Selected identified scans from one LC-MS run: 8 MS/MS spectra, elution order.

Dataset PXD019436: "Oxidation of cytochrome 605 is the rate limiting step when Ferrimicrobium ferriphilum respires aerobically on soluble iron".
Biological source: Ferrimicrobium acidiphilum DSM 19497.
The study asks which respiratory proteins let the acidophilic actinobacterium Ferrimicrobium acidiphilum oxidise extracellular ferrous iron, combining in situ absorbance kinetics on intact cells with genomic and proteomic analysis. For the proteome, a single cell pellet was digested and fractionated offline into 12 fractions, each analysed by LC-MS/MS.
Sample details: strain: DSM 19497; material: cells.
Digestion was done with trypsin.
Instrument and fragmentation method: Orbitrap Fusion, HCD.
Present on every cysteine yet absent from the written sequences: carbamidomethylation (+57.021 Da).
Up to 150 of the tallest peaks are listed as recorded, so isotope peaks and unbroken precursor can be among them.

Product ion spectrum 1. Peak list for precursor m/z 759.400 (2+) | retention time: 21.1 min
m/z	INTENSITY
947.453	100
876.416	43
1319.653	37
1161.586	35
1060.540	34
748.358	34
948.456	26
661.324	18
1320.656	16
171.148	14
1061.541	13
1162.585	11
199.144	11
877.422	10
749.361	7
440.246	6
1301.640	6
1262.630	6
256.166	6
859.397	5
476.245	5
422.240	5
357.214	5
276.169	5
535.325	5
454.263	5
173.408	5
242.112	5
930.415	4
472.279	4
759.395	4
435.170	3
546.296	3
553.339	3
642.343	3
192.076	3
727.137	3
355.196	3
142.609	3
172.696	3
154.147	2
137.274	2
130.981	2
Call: VVGTTIAQSGQAETR
Confidence in the match: confident
Precursor neutral mass: 1516.785 Da
Labelled peaks: {"276.169": "y2", "476.245": "y4", "661.324": "y6", "748.358": "y7", "876.416": "y8", "947.453": "y9", "1060.540": "y10", "1161.586": "y11", "1262.630": "y12", "1319.653": "y13", "199.144": "b2", "256.166": "b3", "357.214": "b4", "859.397": "y8-NH3", "1301.640": "y13-H2O", "440.246": "b5-H2O", "553.339": "b6-H2O", "171.148": "a2", "759.395": "precursor 2+", "749.361": "y7 13C", "877.422": "y8 13C", "948.456": "y9 13C", "1061.541": "y10 13C", "1162.585": "y11 13C", "1320.656": "y13 13C"}

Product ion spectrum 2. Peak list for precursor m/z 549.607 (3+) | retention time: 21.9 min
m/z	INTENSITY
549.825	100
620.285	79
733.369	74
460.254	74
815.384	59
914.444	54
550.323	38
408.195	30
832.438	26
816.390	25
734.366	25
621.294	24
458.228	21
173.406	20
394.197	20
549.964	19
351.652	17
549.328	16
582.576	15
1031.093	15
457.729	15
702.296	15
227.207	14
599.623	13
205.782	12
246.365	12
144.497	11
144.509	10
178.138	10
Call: DHPHSAGIVICPTSR
Confidence in the match: fairly confident
Precursor neutral mass: 1645.799 Da
Labelled peaks: {"460.254": "y4", "620.285": "y5", "733.369": "y6", "832.438": "y7", "702.296": "b7", "351.652": "b7 2+", "815.384": "b8", "408.195": "b8 2+", "914.444": "b9", "457.729": "b9 2+", "621.294": "y5 13C", "816.390": "b8 13C"}

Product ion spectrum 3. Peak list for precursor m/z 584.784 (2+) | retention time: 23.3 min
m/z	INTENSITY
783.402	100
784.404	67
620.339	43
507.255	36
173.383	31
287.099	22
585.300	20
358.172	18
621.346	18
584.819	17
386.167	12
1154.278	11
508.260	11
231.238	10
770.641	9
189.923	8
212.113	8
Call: GDNVYISASSR
Confidence in the match: fairly confident
Precursor neutral mass: 1167.553 Da
Labelled peaks: {"507.255": "y5", "620.339": "y6", "783.402": "y7", "287.099": "b3", "386.167": "b4", "358.172": "a4", "508.260": "y5 13C", "621.346": "y6 13C", "784.404": "y7 13C"}

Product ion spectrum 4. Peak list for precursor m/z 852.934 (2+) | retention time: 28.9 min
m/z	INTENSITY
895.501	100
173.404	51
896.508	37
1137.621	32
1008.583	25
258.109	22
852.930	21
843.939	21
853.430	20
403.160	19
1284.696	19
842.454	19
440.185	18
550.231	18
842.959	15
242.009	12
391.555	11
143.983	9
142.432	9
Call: EQYFEIPHQTAITK
Confidence in the match: fairly confident
Precursor neutral mass: 1703.853 Da
Labelled peaks: {"895.501": "y8", "1008.583": "y9", "1137.621": "y10", "1284.696": "y11", "258.109": "b2", "403.160": "b3-H2O", "550.231": "b4-H2O", "852.930": "precursor 2+", "440.185": "internal YFE", "853.430": "precursor 2+ 13C", "896.508": "y8 13C"}

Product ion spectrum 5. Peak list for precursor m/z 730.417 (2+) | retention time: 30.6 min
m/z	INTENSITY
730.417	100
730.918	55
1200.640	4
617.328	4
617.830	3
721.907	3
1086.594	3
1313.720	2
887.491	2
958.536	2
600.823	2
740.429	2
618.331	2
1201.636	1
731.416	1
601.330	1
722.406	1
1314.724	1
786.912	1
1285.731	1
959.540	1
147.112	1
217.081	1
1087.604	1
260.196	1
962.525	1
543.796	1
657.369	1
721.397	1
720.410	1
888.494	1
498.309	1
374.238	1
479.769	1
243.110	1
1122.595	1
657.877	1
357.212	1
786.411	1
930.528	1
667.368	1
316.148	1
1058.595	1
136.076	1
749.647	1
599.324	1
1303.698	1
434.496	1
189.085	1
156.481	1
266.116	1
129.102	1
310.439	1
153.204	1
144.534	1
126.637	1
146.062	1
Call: RLVELEFAQNIK
Confidence in the match: confident
Precursor neutral mass: 1458.819 Da
Labelled peaks: {"147.112": "y1", "260.196": "y2", "374.238": "y3", "720.410": "y6", "962.525": "y8", "1303.698": "y11", "498.309": "b4", "740.429": "b6", "887.491": "b7", "958.536": "b8", "479.769": "b8 2+", "1086.594": "b9", "543.796": "b9 2+", "1200.640": "b10", "600.823": "b10 2+", "1313.720": "b11", "657.369": "b11 2+", "129.102": "y1-H2O", "357.212": "y3-NH3", "1285.731": "y11-H2O", "1058.595": "a9", "721.397": "precursor-H2O 2+", "721.907": "precursor-NH3 2+", "730.417": "precursor 2+", "243.110": "internal QN", "601.330": "b10 2+ 13C", "722.406": "precursor-NH3 2+ 13C", "730.918": "precursor 2+ 13C", "731.416": "precursor 2+ 13C2", "888.494": "b7 13C", "959.540": "b8 13C", "1087.604": "b9 13C", "1201.636": "b10 13C", "1314.724": "b11 13C"}

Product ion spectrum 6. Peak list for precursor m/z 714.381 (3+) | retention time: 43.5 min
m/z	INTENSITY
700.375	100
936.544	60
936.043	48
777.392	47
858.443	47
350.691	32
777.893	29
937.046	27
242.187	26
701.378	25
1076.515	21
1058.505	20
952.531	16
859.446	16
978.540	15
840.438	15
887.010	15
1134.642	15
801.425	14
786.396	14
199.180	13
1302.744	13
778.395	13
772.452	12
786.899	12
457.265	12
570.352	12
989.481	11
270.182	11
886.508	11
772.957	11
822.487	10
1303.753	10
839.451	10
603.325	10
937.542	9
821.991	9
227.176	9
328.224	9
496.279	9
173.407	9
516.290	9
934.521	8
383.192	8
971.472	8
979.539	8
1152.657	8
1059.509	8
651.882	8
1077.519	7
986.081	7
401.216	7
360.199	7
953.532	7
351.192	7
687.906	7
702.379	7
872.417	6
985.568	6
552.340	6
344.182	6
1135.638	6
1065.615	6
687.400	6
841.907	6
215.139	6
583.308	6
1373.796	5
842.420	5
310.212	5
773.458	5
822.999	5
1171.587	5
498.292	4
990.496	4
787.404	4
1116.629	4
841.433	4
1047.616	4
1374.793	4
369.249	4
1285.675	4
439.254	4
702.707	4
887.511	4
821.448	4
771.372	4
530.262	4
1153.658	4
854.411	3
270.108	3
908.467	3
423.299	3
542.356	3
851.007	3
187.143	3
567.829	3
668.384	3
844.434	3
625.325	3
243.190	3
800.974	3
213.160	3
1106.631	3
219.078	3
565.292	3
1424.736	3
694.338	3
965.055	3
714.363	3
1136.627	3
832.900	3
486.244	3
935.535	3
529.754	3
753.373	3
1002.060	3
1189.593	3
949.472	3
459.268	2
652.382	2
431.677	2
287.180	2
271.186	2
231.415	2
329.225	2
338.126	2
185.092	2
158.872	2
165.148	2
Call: ILTLEPGDLLSMGTPSGVGAGR
Confidence in the match: confident
Precursor neutral mass: 2140.121 Da
Labelled peaks: {"360.199": "y4", "459.268": "y5", "516.290": "y6", "603.325": "y7", "700.375": "y8", "350.691": "y8 2+", "801.425": "y9", "401.216": "y9 2+", "858.443": "y10", "989.481": "y11", "1076.515": "y12", "1189.593": "y13", "786.396": "y17 2+", "227.176": "b2", "328.224": "b3", "570.352": "b5", "839.451": "b8", "952.531": "b9", "1065.615": "b10", "1152.657": "b11", "840.438": "y10-H2O", "971.472": "y11-H2O", "486.244": "y11-H2O 2+", "1058.505": "y12-H2O", "529.754": "y12-H2O 2+", "1171.587": "y13-H2O", "777.392": "y17-H2O 2+", "841.907": "y18-H2O 2+", "949.472": "y20-NH3 2+", "310.212": "b3-H2O", "423.299": "b4-H2O", "552.340": "b5-H2O", "821.448": "b8-H2O", "934.521": "b9-H2O", "1047.616": "b10-H2O", "1134.642": "b11-H2O", "199.180": "a2", "542.356": "a5", "185.092": "internal PS", "187.143": "internal LT-CO", "215.139": "internal LT", "219.078": "internal SM", "270.108": "internal PGD", "344.182": "internal TLE", "383.192": "internal PGDL", "457.265": "internal LTLE", "496.279": "internal PGDLL", "583.308": "internal PGDLLS", "329.225": "b3 13C", "351.192": "y8 2+ 13C", "701.378": "y8 13C", "702.379": "y8 13C2", "777.893": "y17-H2O 2+ 13C", "778.395": "y17-H2O 2+ 13C2", "786.899": "y17 2+ 13C", "787.404": "y17 2+ 13C2", "859.446": "y10 13C", "953.532": "b9 13C", "1059.509": "y12-H2O 13C", "1077.519": "y12 13C", "1135.638": "b11-H2O 13C", "1153.658": "b11 13C"}

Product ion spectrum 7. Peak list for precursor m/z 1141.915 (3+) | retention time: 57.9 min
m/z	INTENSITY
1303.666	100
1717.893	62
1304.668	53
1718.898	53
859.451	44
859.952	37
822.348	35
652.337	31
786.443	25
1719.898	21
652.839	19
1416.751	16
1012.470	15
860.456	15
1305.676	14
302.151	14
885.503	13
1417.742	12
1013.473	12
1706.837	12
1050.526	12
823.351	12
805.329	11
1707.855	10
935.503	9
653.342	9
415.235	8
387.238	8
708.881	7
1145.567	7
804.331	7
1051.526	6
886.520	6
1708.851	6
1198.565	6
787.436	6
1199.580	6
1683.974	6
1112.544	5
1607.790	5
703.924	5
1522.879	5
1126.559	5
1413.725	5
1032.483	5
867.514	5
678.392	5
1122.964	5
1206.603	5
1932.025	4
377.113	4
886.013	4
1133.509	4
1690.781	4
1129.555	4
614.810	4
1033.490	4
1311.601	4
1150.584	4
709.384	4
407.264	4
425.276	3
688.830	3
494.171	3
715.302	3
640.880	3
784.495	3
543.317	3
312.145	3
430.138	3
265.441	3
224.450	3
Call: TCDAFNIPILTFVDVPGFLPGVDQEYGGIIR
Confidence in the match: fairly confident
Precursor neutral mass: 3422.723 Da
Labelled peaks: {"678.392": "y6", "935.503": "y8", "1050.526": "y9", "1206.603": "y11", "1303.666": "y12", "652.337": "y12 2+", "1416.751": "y13", "708.881": "y13 2+", "1717.893": "y16", "859.451": "y16 2+", "377.113": "b3", "822.348": "b7", "1032.483": "b9", "1145.567": "b10", "1607.790": "b14", "1706.837": "b15", "430.138": "b4-H2O", "804.331": "b7-H2O", "805.329": "b7-NH3", "302.151": "internal PGF", "415.235": "internal PGFL", "425.276": "internal PILT", "494.171": "internal CDAF", "652.839": "y12 2+ 13C", "653.342": "y12 2+ 13C2", "709.384": "y13 2+ 13C", "823.351": "b7 13C", "859.952": "y16 2+ 13C", "860.456": "y16 2+ 13C2", "1033.490": "b9 13C", "1051.526": "y9 13C", "1304.668": "y12 13C", "1305.676": "y12 13C2", "1417.742": "y13 13C", "1718.898": "y16 13C", "1719.898": "y16 13C2"}

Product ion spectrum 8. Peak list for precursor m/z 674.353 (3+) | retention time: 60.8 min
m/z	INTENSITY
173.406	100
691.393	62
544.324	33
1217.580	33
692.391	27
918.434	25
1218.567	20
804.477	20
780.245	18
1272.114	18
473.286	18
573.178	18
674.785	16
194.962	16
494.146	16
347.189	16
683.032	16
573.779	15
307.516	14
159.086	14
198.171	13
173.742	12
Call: VFDREEAALDAIFAGQIR
Confidence in the match: fairly confident
Precursor neutral mass: 2020.037 Da
Labelled peaks: {"473.286": "y4", "544.324": "y5", "691.393": "y6", "804.477": "y7", "918.434": "b8", "573.779": "b10 2+", "1217.580": "b11", "692.391": "y6 13C"}